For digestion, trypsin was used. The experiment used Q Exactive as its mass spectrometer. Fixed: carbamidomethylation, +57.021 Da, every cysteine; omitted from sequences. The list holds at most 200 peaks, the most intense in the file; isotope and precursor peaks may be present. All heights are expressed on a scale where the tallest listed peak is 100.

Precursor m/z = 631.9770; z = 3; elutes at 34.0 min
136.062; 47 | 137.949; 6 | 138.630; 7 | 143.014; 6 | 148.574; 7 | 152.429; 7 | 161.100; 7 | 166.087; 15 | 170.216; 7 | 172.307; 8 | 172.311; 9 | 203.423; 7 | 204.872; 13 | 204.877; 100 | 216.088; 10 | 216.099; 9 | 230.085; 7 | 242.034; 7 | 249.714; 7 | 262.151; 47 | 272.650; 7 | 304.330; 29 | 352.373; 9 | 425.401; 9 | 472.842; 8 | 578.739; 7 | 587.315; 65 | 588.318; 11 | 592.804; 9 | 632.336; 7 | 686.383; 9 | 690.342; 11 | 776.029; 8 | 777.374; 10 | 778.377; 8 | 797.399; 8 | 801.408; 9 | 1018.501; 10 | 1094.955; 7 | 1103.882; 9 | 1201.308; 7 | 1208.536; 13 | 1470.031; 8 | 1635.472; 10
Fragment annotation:
- 262.151: y2 +SR
- 587.315: y5 +PID
- 686.383: y6 +V
- 801.408: y7 +D
- 690.342: b6
- 777.374: b7 +S
- 1208.536: b11
- 588.318: y5 M+1
- 778.377: b7 M+1
Assignment: RTTETTSTSQDVPIDSR (prob. 90%)
PTMs: none; Calculated mass: 1892.9076 Da; Bond coverage: 6 of 16